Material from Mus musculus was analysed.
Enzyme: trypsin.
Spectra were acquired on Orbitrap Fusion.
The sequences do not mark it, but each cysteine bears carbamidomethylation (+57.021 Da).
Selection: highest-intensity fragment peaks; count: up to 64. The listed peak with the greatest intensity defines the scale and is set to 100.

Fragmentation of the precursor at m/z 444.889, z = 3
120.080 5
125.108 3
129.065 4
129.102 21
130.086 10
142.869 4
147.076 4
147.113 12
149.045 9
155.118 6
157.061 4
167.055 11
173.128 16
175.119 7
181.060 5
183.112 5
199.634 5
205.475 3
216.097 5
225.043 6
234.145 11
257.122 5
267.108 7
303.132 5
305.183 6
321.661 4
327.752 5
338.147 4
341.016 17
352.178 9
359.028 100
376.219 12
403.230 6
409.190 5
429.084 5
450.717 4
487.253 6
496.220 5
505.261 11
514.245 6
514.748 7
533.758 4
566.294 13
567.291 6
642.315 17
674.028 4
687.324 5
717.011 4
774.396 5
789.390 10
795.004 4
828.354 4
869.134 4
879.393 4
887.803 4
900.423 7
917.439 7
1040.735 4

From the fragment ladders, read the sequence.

With m/z 444.889 and charge 3+, the precursor has a neutral mass of 1331.645 Da.

y series | from C-terminus | start H2O + H+ (19.018):
y1 147.113: +128.095 = K
y2 234.145: +87.032 = S
y3 305.183: +71.038 = A
y4 376.219: +71.036 = A
y5 505.261: +129.042 = E
y6 642.315: +137.054 = H
y7 789.390: +147.075 = F
y8 917.439: +128.049 = Q
Taking the last y ion from MH+ leaves 415.21 = a gap (residues unknown)

So far the sequence reads (415.21 Da)QFHEAASK, with masses in place of the unread parts.

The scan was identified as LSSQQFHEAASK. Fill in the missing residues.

LSSQ accounts for the 415.21 gap (calc. 415.207).
Total: 1331.647 Da calculated, 1331.645 Da from the precursor.

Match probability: 99%
Peak labels:
* 120.08 = imm F
* 129.10 = y1-18
* 130.09 = y1-17
* 147.11 = y1
* 173.13 = a2
* 183.11 = b2-18
* 234.15 = y2
* 303.13 = internal SSQ
* 305.18 = y3
* 321.66 = y6(2+)
* 338.15 = internal HEA
* 376.22 = y4
* 450.72 = y8-17(2+)
* 487.25 = y5-18
* 505.26 = y5
* 514.25 = y9-18(2+)
* 514.75 = b9(2+)
* 642.32 = y6
* 789.39 = y7
* 900.42 = y8-17
* 917.44 = y8